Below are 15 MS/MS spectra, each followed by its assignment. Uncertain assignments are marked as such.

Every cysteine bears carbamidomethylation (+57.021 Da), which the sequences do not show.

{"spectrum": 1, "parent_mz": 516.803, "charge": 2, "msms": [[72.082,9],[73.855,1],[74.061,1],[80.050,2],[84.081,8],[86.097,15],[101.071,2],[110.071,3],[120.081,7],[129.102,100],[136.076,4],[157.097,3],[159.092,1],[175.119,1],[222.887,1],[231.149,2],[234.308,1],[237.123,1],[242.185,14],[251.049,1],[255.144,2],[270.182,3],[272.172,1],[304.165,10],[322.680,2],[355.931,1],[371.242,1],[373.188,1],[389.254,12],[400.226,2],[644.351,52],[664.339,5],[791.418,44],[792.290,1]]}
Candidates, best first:
1) LKFPFQPR (confidence 0.99)
Calculated monoisotopic mass: 1031.5916 Da | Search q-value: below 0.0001 | Measured neutral mass: 1031.591 Da
Annotated peaks:
ion	m/z
y5	644.35
y6	791.42
immonium L/I	86.10
b2	242.19
b3	389.25
immonium K-NH3	84.08
immonium F	120.08
immonium Q	101.07
y5++	322.68
y2-NH3	255.14
y3	400.23
y1	175.12
y2	272.17
b3-H2O	371.24
PFQ internal	373.19

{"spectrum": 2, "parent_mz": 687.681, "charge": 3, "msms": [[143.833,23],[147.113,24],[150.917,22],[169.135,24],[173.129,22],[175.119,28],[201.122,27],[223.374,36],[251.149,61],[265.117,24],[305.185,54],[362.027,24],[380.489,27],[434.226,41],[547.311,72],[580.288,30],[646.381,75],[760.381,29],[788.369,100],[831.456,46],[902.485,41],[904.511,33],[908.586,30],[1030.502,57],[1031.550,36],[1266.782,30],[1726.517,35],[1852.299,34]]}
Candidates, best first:
1) LAERGCTLEEANAVLEGTK (confidence 0.99)
Calculated monoisotopic mass: 2060.0208 Da | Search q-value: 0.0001 | Measured neutral mass: 2060.021 Da
Annotated peaks:
ion	m/z
b7	788.37
y6	646.38
y5	547.31
b9	1030.50
y3	305.19
y8	831.46
y4	434.23
y9	902.49
y10	1031.55
a7	760.38
y1	147.11

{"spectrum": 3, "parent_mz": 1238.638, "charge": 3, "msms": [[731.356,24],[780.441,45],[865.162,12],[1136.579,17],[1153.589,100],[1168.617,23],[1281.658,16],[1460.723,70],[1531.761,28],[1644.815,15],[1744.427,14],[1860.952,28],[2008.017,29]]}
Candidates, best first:
1) KVASFDTFASVPTSGLVFGSALAYEMEKPFVYVR (confidence 0.60)
Measured neutral mass: 3712.892 Da
Annotated peaks:
ion	m/z
b11	1153.59
y11	1460.72
y6	780.44
y12	1531.76
y9	1168.62

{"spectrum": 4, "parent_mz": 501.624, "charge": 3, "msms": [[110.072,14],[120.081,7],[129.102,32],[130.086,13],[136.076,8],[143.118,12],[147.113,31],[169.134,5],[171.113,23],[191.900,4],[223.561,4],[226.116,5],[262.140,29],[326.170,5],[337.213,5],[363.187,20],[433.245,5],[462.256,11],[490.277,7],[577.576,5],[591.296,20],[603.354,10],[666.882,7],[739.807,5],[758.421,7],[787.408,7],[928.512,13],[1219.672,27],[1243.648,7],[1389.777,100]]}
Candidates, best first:
1) LGIYRIPVEVTDK (confidence 0.99)
Calculated monoisotopic mass: 1501.8504 Da | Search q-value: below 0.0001 | Measured neutral mass: 1501.850 Da
Annotated peaks:
ion	m/z
y12	1389.78
y1-H2O	129.10
y1	147.11
y2	262.14
y10	1219.67
b2	171.11
y3	363.19
y5	591.30
y1-NH3	130.09
a2	143.12
y4	462.26
b5	603.35
immonium Y	136.08
y7	787.41
y11++	666.88
GIYR internal	490.28
PVE internal	326.17

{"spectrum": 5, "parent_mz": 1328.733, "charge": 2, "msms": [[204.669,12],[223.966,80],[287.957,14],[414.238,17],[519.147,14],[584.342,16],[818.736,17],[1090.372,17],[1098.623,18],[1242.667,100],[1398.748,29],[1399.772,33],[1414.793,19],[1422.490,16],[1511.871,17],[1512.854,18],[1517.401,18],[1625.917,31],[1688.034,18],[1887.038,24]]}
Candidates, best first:
1) VKADGISVDFILGVGSPAEEIVTIAR (confidence 0.90)
Calculated monoisotopic mass: 2655.4483 Da | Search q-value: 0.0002 | Measured neutral mass: 2655.451 Da
Annotated peaks:
ion	m/z
y12	1242.67
y14	1398.75
y18	1887.04
b14	1414.79
y10	1098.62
b4	414.24
y15	1511.87
b6	584.34

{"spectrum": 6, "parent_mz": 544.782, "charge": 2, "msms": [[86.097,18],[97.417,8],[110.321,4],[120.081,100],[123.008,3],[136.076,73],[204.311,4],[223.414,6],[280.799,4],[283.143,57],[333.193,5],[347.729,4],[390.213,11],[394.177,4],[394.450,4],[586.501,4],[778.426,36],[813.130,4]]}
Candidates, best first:
1) FYGALFGWK (confidence 0.90)
Calculated monoisotopic mass: 1087.5491 Da | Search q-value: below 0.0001 | Measured neutral mass: 1087.549 Da
Annotated peaks:
ion	m/z
immonium F	120.08
immonium Y	136.08
a2	283.14
y7	778.43
immonium L/I	86.10
y3	390.21
y2	333.19

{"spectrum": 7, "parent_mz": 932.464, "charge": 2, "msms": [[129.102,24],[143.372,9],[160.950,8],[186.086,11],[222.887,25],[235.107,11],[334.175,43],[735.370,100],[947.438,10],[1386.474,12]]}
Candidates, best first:
1) YAVLVANEGPDPGYAEAK (confidence 0.60)
Measured neutral mass: 1862.913 Da
Annotated peaks:
ion	m/z
y7	735.37
b3	334.18
y1-H2O	129.10
AN internal	186.09
b2	235.11
y9	947.44

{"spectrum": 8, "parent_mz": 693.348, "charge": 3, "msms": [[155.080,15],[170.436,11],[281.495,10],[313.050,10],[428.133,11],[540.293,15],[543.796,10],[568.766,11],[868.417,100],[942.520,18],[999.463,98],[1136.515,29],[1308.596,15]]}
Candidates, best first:
1) KQADTLITAHMSVYNETR (confidence 0.60)
Measured neutral mass: 2077.022 Da
Annotated peaks:
ion	m/z
y7	868.42
y8	999.46
y9	1136.52
b9	942.52
b10++	540.29
y11	1308.60
y9++	568.77

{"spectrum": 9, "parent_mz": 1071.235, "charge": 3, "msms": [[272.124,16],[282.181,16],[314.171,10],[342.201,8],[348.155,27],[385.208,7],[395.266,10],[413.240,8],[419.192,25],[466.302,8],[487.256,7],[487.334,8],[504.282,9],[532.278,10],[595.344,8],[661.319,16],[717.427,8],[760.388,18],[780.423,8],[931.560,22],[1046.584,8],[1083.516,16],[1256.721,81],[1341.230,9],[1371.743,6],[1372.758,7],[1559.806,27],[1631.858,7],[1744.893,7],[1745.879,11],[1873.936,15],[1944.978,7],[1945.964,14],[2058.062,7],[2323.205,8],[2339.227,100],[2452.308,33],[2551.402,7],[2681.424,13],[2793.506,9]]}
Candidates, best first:
1) FAEALEVIPLALAENAGMDPIDTLTELRAK (confidence 0.99)
Calculated monoisotopic mass: 3210.6846 Da | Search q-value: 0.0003 | Measured neutral mass: 3210.683 Da
Annotated peaks:
ion	m/z
y22	2339.23
y11	1256.72
y23	2452.31
y14	1559.81
b3	348.16
b4	419.19
y8	931.56
b7	760.39
PLA internal	282.18
AEA internal	272.12
b6	661.32
y17	1873.94
EAL internal	314.17
b5	532.28
IPLA internal	395.27
y26	2793.51
a5	504.28
ALEV internal	413.24
LEV internal	342.20
y9	1046.58
PLALA internal	466.30
y4	487.33
y6	717.43
PLALAE internal	595.34
y12 isotope	1372.76
y24	2551.40
y16	1744.89
y19	2058.06
y18	1944.98
AEAL internal	385.21
y12	1371.74

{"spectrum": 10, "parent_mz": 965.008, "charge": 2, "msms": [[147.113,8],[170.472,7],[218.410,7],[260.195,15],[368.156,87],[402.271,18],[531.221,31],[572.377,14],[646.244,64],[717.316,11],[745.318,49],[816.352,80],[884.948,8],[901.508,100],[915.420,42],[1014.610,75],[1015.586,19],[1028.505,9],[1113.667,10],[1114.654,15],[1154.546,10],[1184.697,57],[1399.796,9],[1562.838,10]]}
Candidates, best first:
1) TEHYDVAVIGGGSAGLAALK (confidence 0.99)
Calculated monoisotopic mass: 1928.0003 Da | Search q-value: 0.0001 | Measured neutral mass: 1928.001 Da
Annotated peaks:
ion	m/z
y11	901.51
b3	368.16
b7	816.35
b5	646.24
y14	1184.70
b6	745.32
b8	915.42
b4	531.22
y4	402.27
y2	260.20
y6	572.38
a6	717.32
y13	1113.67
b9	1028.51
y1	147.11

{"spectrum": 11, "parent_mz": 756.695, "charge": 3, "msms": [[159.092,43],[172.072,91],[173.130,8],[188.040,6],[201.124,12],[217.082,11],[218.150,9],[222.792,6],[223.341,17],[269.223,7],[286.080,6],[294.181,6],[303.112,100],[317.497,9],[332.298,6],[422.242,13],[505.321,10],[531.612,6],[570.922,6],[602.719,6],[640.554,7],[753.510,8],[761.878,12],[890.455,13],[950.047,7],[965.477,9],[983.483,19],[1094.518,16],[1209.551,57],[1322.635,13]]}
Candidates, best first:
1) NGMWGTVSLIDENGSFRGEAK (confidence 0.90)
Calculated monoisotopic mass: 2267.0641 Da | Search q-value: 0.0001 | Measured neutral mass: 2267.063 Da
Annotated peaks:
ion	m/z
b3	303.11
b2	172.07
y11	1209.55
immonium W	159.09
y18++	983.48
y10	1094.52
y12	1322.64
y17++	890.46
y2-NH3	201.12
y14++	761.88
y2	218.15
y9	965.48
b3-NH3	286.08

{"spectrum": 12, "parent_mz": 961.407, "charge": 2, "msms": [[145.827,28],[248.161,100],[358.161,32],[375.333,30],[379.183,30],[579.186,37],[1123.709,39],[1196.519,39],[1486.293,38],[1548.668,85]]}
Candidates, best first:
1) NMQPYIHNDEADMDTK (confidence 0.60)
Measured neutral mass: 1920.799 Da
Annotated peaks:
ion	m/z
y2	248.16
y13	1548.67

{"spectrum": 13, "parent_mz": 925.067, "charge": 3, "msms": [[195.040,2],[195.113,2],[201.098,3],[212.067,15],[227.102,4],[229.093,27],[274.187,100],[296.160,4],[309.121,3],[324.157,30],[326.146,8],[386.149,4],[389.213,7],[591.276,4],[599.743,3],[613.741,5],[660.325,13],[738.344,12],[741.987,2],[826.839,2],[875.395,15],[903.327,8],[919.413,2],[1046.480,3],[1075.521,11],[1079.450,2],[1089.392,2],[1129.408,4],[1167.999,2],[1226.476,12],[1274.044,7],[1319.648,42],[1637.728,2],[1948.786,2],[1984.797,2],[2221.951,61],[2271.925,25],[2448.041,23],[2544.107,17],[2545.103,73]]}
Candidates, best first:
1) NNPPEPCQYCGHPFSLHFSDDVR (confidence 0.90)
Calculated monoisotopic mass: 2772.1809 Da | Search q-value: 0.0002 | Measured neutral mass: 2772.179 Da
Annotated peaks:
ion	m/z
y2	274.19
y21	2545.10
y18	2221.95
y11	1319.65
PPE internal	324.16
b2	229.09
y20	2448.04
b2-NH3	212.07
y7	875.40
y11++	660.33
y6	738.34
y9	1075.52
b3	326.15
y3	389.21
PE internal	227.10
y5	591.28
PCQ internal	386.15
b3-NH3	309.12
a2	201.10
y3++	195.11

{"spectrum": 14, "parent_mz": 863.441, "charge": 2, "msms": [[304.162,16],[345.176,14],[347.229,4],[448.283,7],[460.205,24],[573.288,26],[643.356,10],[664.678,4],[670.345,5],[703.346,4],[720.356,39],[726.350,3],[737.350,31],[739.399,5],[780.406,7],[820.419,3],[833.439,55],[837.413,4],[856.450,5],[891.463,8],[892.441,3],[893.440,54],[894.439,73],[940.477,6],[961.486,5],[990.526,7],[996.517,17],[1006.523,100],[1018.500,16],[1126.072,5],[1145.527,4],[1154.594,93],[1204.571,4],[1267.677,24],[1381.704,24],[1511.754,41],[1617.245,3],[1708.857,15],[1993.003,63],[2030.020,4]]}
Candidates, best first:
1) SKEDLFLGVCETSLK (confidence 0.99)
Calculated monoisotopic mass: 1724.8655 Da | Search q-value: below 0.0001 | Measured neutral mass: 1724.867 Da
Annotated peaks:
ion	m/z
y9	1006.52
b7	833.44
y8	893.44
b6	720.36
y6	737.35
b5	573.29
b4	460.21
y12	1381.70
b3	345.18
y3	347.23

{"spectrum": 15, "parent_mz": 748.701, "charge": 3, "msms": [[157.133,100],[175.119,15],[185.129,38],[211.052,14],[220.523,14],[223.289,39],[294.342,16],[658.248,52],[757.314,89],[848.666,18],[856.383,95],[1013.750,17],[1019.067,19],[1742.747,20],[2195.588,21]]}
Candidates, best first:
1) ALYEGKGVTPDKEVVCYCR (confidence 0.90)
Calculated monoisotopic mass: 2243.0715 Da | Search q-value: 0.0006 | Measured neutral mass: 2243.081 Da
Annotated peaks:
ion	m/z
a2	157.13
y6	856.38
y5	757.31
y4	658.25
b2	185.13
y1	175.12

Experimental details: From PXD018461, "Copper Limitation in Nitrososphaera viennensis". Material from Nitrososphaera viennensis EN76 was analysed. Digestion was done with trypsin. Instrument of acquisition: Q Exactive Plus. Where isotope peaks gave a fragment's charge, it was converted to its singly charged m/z.